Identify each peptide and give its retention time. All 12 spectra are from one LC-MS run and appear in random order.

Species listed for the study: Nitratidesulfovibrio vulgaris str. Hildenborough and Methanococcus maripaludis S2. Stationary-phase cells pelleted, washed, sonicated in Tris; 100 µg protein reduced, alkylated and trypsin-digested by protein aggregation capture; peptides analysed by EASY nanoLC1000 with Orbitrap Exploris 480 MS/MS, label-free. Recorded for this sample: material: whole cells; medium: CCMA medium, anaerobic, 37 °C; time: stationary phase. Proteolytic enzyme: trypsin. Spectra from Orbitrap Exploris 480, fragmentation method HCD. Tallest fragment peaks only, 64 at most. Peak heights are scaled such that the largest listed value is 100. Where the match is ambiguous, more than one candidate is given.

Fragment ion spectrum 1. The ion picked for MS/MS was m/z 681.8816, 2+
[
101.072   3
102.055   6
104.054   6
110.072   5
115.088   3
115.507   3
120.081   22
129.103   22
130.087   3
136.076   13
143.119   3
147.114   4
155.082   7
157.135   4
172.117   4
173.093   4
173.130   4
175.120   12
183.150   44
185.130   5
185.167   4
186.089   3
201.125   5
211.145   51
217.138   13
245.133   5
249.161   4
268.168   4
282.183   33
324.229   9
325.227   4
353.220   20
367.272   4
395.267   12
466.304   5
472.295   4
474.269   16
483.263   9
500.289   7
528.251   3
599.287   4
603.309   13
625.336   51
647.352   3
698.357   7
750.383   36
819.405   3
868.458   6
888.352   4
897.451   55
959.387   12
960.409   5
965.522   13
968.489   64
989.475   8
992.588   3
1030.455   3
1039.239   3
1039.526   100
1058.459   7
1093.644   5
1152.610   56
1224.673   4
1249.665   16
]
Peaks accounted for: imm E at 102.055, imm F at 120.081, LA-CO internal at 157.135, y1 at 175.120, a2 at 183.150, LA internal at 185.130, b2 at 211.145, PLA internal at 282.183, b3 at 324.229, PLAA internal at 353.220, a4 at 367.272, b4 at 395.267, b5 at 466.304, y4 at 474.269, PLAAF internal at 500.289, y5 at 603.309, y11 2+ at 625.336, y6 at 750.383, y7 at 897.451, y8 at 968.489, y9 at 1039.526, y10 at 1152.610, y11 at 1249.665
Best match: IPLAAFFEGLER (almost certain)
tR = 48.4 min

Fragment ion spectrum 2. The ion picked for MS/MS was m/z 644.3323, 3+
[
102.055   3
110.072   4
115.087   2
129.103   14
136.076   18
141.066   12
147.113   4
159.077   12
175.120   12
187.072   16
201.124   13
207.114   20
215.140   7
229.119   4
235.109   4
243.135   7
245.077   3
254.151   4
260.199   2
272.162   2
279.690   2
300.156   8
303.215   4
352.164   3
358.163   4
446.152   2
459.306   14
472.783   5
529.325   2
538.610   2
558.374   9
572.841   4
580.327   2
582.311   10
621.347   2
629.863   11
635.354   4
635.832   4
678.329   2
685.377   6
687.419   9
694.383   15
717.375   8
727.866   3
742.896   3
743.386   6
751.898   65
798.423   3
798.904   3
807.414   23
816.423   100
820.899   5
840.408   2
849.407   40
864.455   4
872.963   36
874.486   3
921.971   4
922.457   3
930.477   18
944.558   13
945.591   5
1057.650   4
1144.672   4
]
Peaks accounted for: imm E at 102.055, a2 at 159.077, y1 at 175.120, b2 at 187.072, SL internal at 201.124, IE-CO internal at 215.140, DI internal at 229.119, IE internal at 243.135, ED internal at 245.077, a3 at 272.162, y5 2+ at 279.690, b3 at 300.156, y2 at 303.215, DIE internal at 358.163, DENS internal at 446.152, y4 at 459.306, y8 2+ at 472.783, y9 2+ at 529.325, y5 at 558.374, y10 2+ at 572.841, y15 3+ at 582.311, y11-NH3 2+ at 621.347, y11 2+ at 629.863, y12-H2O 2+ at 685.377, y6 at 687.419, y12 2+ at 694.383, y13-H2O 2+ at 742.896, y13-NH3 2+ at 743.386, y13 2+ at 751.898, y14-H2O 2+ at 807.414, y14 2+ at 816.423, y15-NH3 2+ at 864.455, y15 2+ at 872.963, y16-NH3 2+ at 921.971, y16 2+ at 930.477, y8 at 944.558, y9 at 1057.650, y10 at 1144.672
Best match: ADIEDENSLKEEVGVKR (almost certain)
tR = 18.3 min

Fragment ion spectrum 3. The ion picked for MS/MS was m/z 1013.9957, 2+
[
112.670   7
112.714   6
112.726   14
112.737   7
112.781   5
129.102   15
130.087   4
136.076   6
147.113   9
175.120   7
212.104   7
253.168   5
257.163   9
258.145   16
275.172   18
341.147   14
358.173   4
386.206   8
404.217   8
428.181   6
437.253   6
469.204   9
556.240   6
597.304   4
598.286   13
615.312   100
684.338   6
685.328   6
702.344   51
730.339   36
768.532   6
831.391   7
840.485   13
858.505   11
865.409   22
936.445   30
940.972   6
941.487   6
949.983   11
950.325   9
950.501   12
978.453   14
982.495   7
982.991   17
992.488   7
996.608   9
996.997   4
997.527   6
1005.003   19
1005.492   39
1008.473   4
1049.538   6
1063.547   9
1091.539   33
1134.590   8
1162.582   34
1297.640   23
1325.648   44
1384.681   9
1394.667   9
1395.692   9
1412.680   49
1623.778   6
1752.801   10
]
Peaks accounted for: y1-H2O at 129.102, y1-NH3 at 130.087, imm Y at 136.076, y1 at 147.113, PN internal at 212.104, b2-NH3 at 253.168, y2-H2O at 257.163, y2-NH3 at 258.145, y2 at 275.172, PNE internal at 341.147, y3-H2O at 386.206, y3 at 404.217, SPNE internal at 428.181, PNEQ internal at 469.204, b5-H2O at 597.304, b5-NH3 at 598.286, b5 at 615.312, y6-H2O at 684.338, y6-NH3 at 685.328, y6 at 702.344, b6 at 730.339, b7 at 831.391, y7 at 865.409, y8 at 936.445, b8 at 978.453, parent-H2O 2+ at 1005.003, parent-NH3 2+ at 1005.492, y9 at 1049.538, a9 at 1063.547, b9 at 1091.539, a10 at 1134.590, b10 at 1162.582, y11 at 1297.640, b11 at 1325.648, a12 at 1384.681, b12-H2O at 1394.667, b12 at 1412.680, b14 at 1623.778, b15 at 1752.801
Best match: IRETDDTFLAYSPNEQK (almost certain)
tR = 24.7 min

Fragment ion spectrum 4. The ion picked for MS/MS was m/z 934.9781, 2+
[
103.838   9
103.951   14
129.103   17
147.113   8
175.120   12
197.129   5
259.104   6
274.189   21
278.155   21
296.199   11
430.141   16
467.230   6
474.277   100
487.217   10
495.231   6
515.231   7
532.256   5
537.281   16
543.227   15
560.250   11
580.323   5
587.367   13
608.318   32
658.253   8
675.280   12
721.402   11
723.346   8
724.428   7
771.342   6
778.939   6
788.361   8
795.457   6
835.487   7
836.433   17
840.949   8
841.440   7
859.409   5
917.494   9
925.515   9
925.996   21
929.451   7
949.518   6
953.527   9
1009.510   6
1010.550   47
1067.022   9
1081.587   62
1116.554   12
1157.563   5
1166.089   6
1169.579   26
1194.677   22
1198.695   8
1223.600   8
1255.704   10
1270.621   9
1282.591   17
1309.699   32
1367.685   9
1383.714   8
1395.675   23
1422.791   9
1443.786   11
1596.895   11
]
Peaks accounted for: y1-H2O at 129.103, y1 at 147.113, PV internal at 197.129, SGN internal at 259.104, y2 at 278.155, b5-NH3 at 430.141, y4 at 474.277, a6 at 532.256, b6-NH3 at 543.227, b6 at 560.250, y5 at 587.367, b7-NH3 at 658.253, b7 at 675.280, y6 at 724.428, b8-NH3 at 771.342, b8 at 788.361, y7 at 795.457, y17 2+ at 840.949, b9 at 859.409, y9 at 953.527, y10 at 1010.550, y11 at 1081.587, y12 at 1194.677, b14 at 1282.591, y13 at 1309.699, a15 at 1367.685, b15 at 1395.675, y14 at 1422.791
Best match: GMSGNLDIAGGTAHIPVMK (almost certain)
tR = 28.0 min

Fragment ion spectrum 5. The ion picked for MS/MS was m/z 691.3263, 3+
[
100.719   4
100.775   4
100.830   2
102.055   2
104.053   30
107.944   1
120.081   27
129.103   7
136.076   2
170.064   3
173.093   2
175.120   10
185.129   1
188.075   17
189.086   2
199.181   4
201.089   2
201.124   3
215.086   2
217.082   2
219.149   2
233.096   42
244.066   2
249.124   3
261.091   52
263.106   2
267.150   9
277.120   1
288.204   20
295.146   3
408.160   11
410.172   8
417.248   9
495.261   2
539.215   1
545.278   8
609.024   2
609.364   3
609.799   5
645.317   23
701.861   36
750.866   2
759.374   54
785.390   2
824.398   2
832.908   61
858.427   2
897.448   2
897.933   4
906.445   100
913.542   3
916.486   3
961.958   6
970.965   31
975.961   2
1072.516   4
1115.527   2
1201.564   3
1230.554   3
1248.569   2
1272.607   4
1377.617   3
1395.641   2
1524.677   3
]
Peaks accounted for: imm E at 102.055, imm M at 104.053, imm F at 120.081, AE-CO internal at 173.093, y1 at 175.120, IA internal at 185.129, AE internal at 201.089, a2 at 233.096, EF-CO internal at 249.124, b2 at 261.091, FD internal at 263.106, FF-CO internal at 267.150, EF internal at 277.120, y2 at 288.204, FF internal at 295.146, b3 at 408.160, FFD internal at 410.172, y3 at 417.248, EFFD internal at 539.215, y8 2+ at 545.278, y9 2+ at 609.799, y10 2+ at 645.317, y11 2+ at 701.861, y12-NH3 2+ at 750.866, y12 2+ at 759.374, y6-NH3 at 785.390, y13-NH3 2+ at 824.398, y13 2+ at 832.908, y14-NH3 2+ at 897.933, y14 2+ at 906.445, y15-H2O 2+ at 961.958, y15 2+ at 970.965, y8-NH3 at 1072.516, y9-NH3 at 1201.564, y10-NH3 at 1272.607
Best match: MEFFDIAETWNRDEIR (almost certain)
tR = 41.2 min

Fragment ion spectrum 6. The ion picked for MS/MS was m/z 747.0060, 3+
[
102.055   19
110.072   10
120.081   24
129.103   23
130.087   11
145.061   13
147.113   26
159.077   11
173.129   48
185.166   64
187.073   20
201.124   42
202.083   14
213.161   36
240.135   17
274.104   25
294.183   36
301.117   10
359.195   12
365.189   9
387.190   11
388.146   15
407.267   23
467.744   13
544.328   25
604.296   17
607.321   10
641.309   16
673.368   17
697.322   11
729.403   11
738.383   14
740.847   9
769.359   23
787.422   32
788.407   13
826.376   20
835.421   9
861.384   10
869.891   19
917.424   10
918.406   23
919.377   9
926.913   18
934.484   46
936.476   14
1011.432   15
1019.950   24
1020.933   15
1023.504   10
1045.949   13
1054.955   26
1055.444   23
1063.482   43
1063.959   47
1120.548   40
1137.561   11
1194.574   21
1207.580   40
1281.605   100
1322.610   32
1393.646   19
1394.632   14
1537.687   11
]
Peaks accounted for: imm E at 102.055, imm H at 110.072, imm F at 120.081, y1-H2O at 129.103, y1-NH3 at 130.087, SG internal at 145.061, y1 at 147.113, SA internal at 159.077, a2 at 173.129, GE internal at 187.073, b2 at 201.124, NS internal at 202.083, b3-H2O at 240.135, SGE internal at 274.104, y2 at 294.183, GEN internal at 301.117, a4 at 359.195, b4 at 387.190, SGEN internal at 388.146, y3 at 407.267, y7 2+ at 467.744, y4 at 544.328, y10 2+ at 604.296, y5 at 673.368, y12 2+ at 697.322, y13 2+ at 740.847, y14 2+ at 769.359, y15 2+ at 826.376, y16-NH3 2+ at 861.384, y16 2+ at 869.891, y17-NH3 2+ at 918.406, y17 2+ at 926.913, y7 at 934.484, y19-NH3 2+ at 1011.432, y19 2+ at 1019.950, y20-NH3 2+ at 1054.955, y9 at 1120.548, y10 at 1207.580, y11 at 1322.610, y12 at 1393.646, y14 at 1537.687
Best match: ISGENSNGSADSGEFNEHLFK (almost certain)
Apparently also in the isolation window: IVSGGGSTEVELSMK, 2+, precursor 747.38. Ions: b2 at 213.161, y3 at 365.189, y8 at 936.476, y9 at 1023.504, y12 at 1194.574, y13 at 1281.605
tR = 24.0 min

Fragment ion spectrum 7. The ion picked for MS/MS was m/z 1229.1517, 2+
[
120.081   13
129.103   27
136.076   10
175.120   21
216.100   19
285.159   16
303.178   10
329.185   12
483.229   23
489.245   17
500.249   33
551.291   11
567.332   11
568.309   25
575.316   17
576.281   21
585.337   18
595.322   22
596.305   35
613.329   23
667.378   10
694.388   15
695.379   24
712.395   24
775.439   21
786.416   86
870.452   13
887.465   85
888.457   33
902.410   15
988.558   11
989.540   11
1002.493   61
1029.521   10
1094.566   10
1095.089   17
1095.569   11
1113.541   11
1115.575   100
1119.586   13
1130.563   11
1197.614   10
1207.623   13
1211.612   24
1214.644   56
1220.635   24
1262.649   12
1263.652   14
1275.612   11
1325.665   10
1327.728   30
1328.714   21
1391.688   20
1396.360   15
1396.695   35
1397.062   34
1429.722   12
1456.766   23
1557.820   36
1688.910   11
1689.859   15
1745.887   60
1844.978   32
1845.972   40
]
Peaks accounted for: y1 at 175.120, b2 at 216.100, LNG internal at 285.159, y2 at 303.178, b3 at 329.185, b5-NH3 at 483.229, y4 at 489.245, b5 at 500.249, y5 at 576.281, a6 at 585.337, b6-H2O at 595.322, b6-NH3 at 596.305, b6 at 613.329, b7-H2O at 694.388, b7-NH3 at 695.379, b7 at 712.395, y7 at 786.416, y8 at 887.465, y9 at 1002.493, b11-NH3 at 1113.541, y10 at 1115.575, b11 at 1130.563, y11-NH3 at 1197.614, y11 at 1214.644, parent-NH3 2+ at 1220.635, y12 at 1327.728, y13 at 1456.766, y14 at 1557.820, y16 at 1745.887
Best match: NTLNGIVGMTELVLDTPLSGEQR (almost certain)
tR = 52.4 min

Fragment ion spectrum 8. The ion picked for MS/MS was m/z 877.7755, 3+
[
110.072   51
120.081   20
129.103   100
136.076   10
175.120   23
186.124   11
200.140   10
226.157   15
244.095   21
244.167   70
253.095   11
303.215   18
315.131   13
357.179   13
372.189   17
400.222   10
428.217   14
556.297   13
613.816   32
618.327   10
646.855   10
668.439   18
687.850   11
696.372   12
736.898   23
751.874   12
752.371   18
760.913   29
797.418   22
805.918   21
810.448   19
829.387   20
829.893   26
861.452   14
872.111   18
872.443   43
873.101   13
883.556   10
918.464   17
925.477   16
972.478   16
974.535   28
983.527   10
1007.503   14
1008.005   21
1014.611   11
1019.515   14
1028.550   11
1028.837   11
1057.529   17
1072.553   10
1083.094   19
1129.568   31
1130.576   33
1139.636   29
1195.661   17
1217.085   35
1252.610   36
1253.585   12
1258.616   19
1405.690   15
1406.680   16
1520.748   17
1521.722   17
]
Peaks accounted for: imm H at 110.072, imm F at 120.081, imm Y at 136.076, y1 at 175.120, b2 at 200.140, AGD internal at 244.095, y2 at 303.215, b4 at 372.189, b11 2+ at 556.297, b12 2+ at 613.816, b6 at 618.327, y5 at 696.372, b14 2+ at 751.874, b14 2+ M+1 at 752.371, y6 at 797.418, y13 2+ at 829.387, y13 2+ M+1 at 829.893, b9 at 861.452, y7 at 925.477, b10 at 974.535, y8 at 1072.553, y9 at 1129.568, y9 M+1 at 1130.576, y10 at 1258.616, y11 at 1405.690
Best match: KAGDFVATAIHDFEGFQTYTEKR (almost certain)
tR = 41.3 min

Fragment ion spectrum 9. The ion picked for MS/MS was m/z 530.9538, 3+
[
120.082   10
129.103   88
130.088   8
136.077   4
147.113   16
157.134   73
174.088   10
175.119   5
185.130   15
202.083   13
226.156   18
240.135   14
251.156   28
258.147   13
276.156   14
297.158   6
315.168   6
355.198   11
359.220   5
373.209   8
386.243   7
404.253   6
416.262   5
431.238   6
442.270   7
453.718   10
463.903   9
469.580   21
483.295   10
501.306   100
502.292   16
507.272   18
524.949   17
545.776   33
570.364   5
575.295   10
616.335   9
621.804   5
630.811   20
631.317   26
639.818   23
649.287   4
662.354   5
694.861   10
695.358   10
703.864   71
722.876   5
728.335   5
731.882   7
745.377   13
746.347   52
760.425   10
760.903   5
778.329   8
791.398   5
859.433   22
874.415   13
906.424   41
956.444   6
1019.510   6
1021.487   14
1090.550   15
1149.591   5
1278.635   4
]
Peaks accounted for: imm F at 120.082, y1-H2O at 129.103, y1-NH3 at 130.088, y1 at 147.113, a2 at 157.134, b2 at 185.130, PK internal at 226.156, y4 2+ at 251.156, y2-H2O at 258.147, y2 at 276.156, PKE internal at 355.198, b6 2+ at 359.220, y3-H2O at 386.243, y3 at 404.253, b4 at 442.270, y11 3+ at 469.580, y4-H2O at 483.295, y4 at 501.306, y12 3+ at 507.272, parent-H2O 3+ at 524.949, b9 2+ at 545.776, b5 at 570.364, y9 2+ at 575.295, y5 at 616.335, y10-H2O 2+ at 630.811, y10-H2O 2+ M+1 at 631.317, y10 2+ at 639.818, y11-H2O 2+ at 694.861, y11-NH3 2+ at 695.358, y11 2+ at 703.864, b12 2+ at 722.876, y6 at 745.377, y7 at 874.415, y8 at 1021.487, b9 at 1090.550, y9 at 1149.591, y10 at 1278.635
Best match: ALKEKFEEDPKEK (almost certain)
tR = 9.0 min

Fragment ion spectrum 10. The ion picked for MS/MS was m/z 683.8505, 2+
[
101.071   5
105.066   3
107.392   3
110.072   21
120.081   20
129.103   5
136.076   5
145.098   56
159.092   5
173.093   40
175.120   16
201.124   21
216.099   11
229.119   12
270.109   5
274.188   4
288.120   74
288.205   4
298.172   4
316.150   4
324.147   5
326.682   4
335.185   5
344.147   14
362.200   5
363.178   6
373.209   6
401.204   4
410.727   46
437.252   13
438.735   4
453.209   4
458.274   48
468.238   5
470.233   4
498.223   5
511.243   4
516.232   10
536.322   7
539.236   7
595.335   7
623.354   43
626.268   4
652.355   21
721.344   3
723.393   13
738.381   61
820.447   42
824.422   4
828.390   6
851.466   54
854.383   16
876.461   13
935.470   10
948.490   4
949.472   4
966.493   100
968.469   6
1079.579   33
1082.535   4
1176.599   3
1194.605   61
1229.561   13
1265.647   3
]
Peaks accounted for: imm Y at 136.076, a2 at 145.098, b2 at 173.093, y1 at 175.120, DL-CO internal at 201.124, DL internal at 229.119, b3-H2O at 270.109, y2 at 274.188, b3 at 288.120, LDS internal at 316.150, DLD internal at 344.147, a4 at 373.209, b4 at 401.204, y3 at 437.252, b5-H2O at 498.223, b5 at 516.232, y4 at 536.322, y5 at 623.354, y6 at 738.381, y7 at 851.466, y8-H2O at 948.490, y8-NH3 at 949.472, y8 at 966.493, y9 at 1079.579, y10-H2O at 1176.599, y10 at 1194.605, y11 at 1265.647
Best match: TADLDLDSVYVR (almost certain)
Apparently also in the isolation window: SQWHSLDLFDPAGHPVSR, 3+, precursor 683.68. Ions: b2 at 216.099, y4 at 458.274, b4 at 539.236, y5 at 595.335, b5 at 626.268, y6 at 652.355, y7 at 723.393, y8 at 820.447, b7 at 854.383, y9 at 935.470, b10 at 1229.561
tR = 29.4 min

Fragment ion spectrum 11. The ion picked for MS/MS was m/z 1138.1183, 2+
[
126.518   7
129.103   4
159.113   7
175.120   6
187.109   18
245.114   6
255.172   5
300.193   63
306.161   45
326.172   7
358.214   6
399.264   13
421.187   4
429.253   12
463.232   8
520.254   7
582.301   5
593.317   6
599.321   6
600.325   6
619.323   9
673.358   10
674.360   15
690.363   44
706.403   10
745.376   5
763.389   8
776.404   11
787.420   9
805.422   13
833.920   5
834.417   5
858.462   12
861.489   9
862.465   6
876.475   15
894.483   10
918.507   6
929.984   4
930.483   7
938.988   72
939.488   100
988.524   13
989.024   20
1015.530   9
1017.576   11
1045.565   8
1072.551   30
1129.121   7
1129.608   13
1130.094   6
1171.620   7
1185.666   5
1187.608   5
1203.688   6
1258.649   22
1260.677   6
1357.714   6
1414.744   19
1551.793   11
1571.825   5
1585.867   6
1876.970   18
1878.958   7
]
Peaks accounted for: a2 at 159.113, y1 at 175.120, b2 at 187.109, b3 at 300.193, y2 at 306.161, PLD internal at 326.172, b4 at 399.264, y3 at 421.187, PLDH internal at 463.232, y4 at 520.254, PLDHGV internal at 619.323, y6 at 690.363, y15 2+ at 776.404, y16 2+ at 833.920, y16 2+ M+1 at 834.417, b8 at 861.489, b9 at 918.507, y18-H2O 2+ at 929.984, y18-NH3 2+ at 930.483, y18 2+ at 938.988, y18 2+ M+1 at 939.488, y19 2+ at 988.524, y19 2+ M+1 at 989.024, y9 at 1015.530, b10 at 1017.576, y10 at 1072.551, parent-H2O 2+ at 1129.121, parent-NH3 2+ at 1129.608, y11 at 1171.620, b12-H2O at 1185.666, b12 at 1203.688, y12 at 1258.649, y13 at 1357.714, y14 at 1414.744, y15 at 1551.793, b16 at 1585.867, y18 at 1876.970
Best match: SVIVPLDHGVSVGPIDGLVDMR (almost certain)
tR = 38.2 min

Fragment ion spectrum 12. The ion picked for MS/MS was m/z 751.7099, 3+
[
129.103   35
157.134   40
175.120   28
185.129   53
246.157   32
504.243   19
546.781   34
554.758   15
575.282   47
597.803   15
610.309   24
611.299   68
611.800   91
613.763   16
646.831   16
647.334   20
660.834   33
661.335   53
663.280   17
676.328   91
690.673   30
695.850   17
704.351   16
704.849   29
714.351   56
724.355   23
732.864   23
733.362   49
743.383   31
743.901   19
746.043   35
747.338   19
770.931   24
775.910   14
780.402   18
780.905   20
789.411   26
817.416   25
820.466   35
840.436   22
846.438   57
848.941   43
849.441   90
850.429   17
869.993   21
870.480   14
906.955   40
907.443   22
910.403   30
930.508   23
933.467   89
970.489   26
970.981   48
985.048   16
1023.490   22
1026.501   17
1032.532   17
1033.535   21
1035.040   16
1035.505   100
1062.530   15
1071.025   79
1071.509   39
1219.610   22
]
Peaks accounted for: a2 at 157.134, y1 at 175.120, b2 at 185.129, y2 at 246.157, y4 at 504.243, b9 2+ at 546.781, y5 at 575.282, b10 2+ at 611.299, b10 2+ M+1 at 611.800, b11 2+ at 660.834, b11 2+ M+1 at 661.335, y6 at 676.328, b12 2+ at 704.351, b13-NH3 2+ at 724.355, b13 2+ at 732.864, parent-NH3 3+ at 746.043, y14 2+ at 780.402, y14 2+ M+1 at 780.905, y7 at 789.411, y15-NH3 2+ at 840.436, y8 at 846.438, y15 2+ at 848.941, b7 at 850.429, y9 at 933.467, y17 2+ at 970.489, y18-NH3 2+ at 1026.501, y10 at 1032.532, y10 M+1 at 1033.535
Best match: IAEQDHRLEEVSGLTAEEAR (almost certain)
tR = 21.5 min